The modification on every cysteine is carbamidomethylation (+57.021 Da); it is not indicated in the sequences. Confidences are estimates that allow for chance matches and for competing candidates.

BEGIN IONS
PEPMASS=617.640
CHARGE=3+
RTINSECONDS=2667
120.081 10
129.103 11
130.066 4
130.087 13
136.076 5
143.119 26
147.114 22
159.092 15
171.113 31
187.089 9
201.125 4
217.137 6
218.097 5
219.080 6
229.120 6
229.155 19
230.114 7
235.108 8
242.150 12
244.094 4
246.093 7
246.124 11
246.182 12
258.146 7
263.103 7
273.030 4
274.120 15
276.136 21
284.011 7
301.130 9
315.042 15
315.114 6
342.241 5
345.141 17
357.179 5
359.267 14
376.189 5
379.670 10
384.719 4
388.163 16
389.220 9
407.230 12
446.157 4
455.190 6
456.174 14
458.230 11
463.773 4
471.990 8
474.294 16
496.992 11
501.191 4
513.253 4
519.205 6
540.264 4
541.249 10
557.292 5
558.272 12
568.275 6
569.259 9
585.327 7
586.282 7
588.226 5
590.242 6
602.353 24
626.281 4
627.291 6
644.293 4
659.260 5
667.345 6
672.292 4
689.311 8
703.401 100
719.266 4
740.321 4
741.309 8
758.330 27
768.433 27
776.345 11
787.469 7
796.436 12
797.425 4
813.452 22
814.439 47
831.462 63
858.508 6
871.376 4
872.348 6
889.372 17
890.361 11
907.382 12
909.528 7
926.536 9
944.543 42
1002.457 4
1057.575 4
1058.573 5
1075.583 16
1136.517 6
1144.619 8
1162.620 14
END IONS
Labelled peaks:
147.11: y1 +K
246.18: y2 +V
359.27: y3 +L
474.29: y4 +D
602.35: y5 +Q
703.40: y6 +T
831.46: y7 +Q
944.54: y8 +L
1075.58: y9 +M
1162.62: y10 +S
171.11: b2 +VA
258.15: b3 +S
558.27: b5 +WN
689.31: b6 +M
776.35: b7 +S
907.38: b8 +M
129.10: y1-H2O
130.09: y1-NH3
229.16: y2-NH3
342.24: y3-NH3
585.33: y5-NH3
813.45: y7-H2O
814.44: y7-NH3
407.23: y7-H2O^2
926.54: y8-H2O
463.77: y8-H2O^2
1057.58: y9-H2O
540.26: b5-H2O
758.33: b7-H2O
889.37: b8-H2O
890.36: b8-NH3
1002.46: b9-H2O
143.12: a2
201.13: int DL-CO
218.10: int NM-CO
219.08: int MS
229.12: int DL
230.11: int QT
242.15: int LQ
244.09: int QD
246.09: int NM
246.12: int SW-CO
274.12: int SW
301.13: int WN
345.14: int TQD
357.18: int QDL
388.16: int SWN
458.23: int TQDL
519.21: int SWNM
159.09: imm W
Proposed peptide: VASWNMSMLQTQDLVK
Certainty: fairly high, 90%
Monoisotopic mass: 1849.9066 Da
Bonds covered: 13 of 15
Organism: Homo sapiens
Observed mass: 1849.898 Da
Stretches of unproven order: V1-A2, W4-N5

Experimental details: organism=Homo sapiens. For these spectra the fragmentation method was HCD.